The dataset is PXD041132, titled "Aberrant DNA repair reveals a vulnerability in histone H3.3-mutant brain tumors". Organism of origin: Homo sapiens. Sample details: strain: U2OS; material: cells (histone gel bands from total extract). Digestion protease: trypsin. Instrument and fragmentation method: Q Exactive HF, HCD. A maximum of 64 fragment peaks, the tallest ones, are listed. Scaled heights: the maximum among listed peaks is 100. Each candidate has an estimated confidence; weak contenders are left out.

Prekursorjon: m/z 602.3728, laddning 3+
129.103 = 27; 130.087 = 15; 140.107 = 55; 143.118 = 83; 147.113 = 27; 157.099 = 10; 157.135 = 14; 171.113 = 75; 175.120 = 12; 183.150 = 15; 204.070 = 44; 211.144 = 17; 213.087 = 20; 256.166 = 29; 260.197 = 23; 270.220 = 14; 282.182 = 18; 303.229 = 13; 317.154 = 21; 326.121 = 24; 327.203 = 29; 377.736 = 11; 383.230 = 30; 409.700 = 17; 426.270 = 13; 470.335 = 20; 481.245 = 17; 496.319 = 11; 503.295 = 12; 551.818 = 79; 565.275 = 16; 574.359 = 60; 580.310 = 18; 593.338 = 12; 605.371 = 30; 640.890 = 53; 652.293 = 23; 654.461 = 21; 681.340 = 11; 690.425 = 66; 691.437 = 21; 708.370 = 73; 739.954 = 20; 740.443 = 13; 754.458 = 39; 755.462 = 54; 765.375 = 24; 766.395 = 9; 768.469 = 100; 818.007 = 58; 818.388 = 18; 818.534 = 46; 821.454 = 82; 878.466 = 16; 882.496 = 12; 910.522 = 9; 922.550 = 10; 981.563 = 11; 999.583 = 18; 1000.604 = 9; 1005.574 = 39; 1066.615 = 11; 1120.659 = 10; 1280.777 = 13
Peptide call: AVVGVVAGGGRIDK[Propionyl]PILK
Probability correct: 0.90
Molecular formula: C82H145N23O22 | Calculated mass: 1804.0935 Da | Bond coverage: 10 of 17 | Measured neutral mass: 1804.097 Da
Fragment matches: 129.10 (y1-18), 130.09 (y1-17), 143.12 (a2), 147.11 (y1), 171.11 (b2), 256.17 (int(VVG)), 260.20 (y2), 327.20 (b4), 426.27 (b5), 470.34 (y4), 605.37 (y11^2), 640.89 (y12^2), 654.46 (y5), 690.43 (y13^2), 739.95 (y14^2), 768.47 (y15^2), 818.01 (y16^2), 1280.78 (y12)